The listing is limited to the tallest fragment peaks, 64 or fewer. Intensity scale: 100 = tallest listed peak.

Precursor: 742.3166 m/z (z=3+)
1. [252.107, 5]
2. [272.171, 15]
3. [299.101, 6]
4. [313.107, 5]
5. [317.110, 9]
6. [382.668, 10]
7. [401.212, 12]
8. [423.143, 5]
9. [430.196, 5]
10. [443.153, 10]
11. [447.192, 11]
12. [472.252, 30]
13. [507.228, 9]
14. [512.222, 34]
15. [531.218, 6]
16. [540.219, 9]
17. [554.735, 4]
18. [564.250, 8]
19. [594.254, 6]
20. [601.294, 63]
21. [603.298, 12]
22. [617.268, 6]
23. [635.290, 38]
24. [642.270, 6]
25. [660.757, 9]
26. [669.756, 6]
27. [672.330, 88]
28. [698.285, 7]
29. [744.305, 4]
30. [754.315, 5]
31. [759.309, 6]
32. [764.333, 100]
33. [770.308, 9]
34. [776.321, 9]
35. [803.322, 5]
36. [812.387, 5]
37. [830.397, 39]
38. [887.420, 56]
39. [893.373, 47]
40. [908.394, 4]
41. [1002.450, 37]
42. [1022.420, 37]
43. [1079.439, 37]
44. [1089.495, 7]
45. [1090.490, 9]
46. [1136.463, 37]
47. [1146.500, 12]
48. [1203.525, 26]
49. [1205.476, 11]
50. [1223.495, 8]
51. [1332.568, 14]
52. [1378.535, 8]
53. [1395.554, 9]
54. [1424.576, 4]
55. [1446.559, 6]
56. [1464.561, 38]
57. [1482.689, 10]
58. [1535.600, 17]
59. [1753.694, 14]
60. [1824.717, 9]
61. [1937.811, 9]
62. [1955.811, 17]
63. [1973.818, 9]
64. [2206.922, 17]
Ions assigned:
mz,ion
272.17,y2
401.21,y3
472.25,y4
601.29,y5
672.33,y6
830.40,y8
887.42,y9
1002.45,y10
1089.50,y11
1146.50,y12
1203.53,y13
1332.57,y14
1973.82,y21
252.11,b2
507.23,b5
564.25,b6
635.29,b7
764.33,b8
382.67,b8++
893.37,b9
447.19,b9++
1022.42,b10
1079.44,b11
540.22,b11++
1136.46,b12
1223.50,b13
669.76,b14++
1395.55,b15
698.29,b15++
1753.69,b19
1824.72,b20
812.39,y8-H2O
1955.81,y21-H2O
531.22,b11-H2O++
1205.48,b13-H2O
660.76,b14-H2O++
1464.56,b16-H2O
1535.60,b17-H2O
317.11,int GGSD
1090.49,y11 isotope
Peptide call: GH(cam)PSAGAEEEGGSDGSAAEAEPR
ID confidence: low
Other contenders: (cam)-GHPSAGAEEEGGSDGSAAEAEPR (very low)

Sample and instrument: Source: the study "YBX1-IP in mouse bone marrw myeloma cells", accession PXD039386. The sample is from Mus musculus. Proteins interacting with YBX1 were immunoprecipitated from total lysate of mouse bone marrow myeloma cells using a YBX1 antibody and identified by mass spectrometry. Sample conditions: material: bone marrow myeloma cells; treatment: immunoprecipitation with anti-YBX1 antibody; extract: YBX1 immunoprecipitate, in-gel trypsin digest. Proteins were proteolysed with trypsin. Run on Q Exactive HF, fragmented with CID.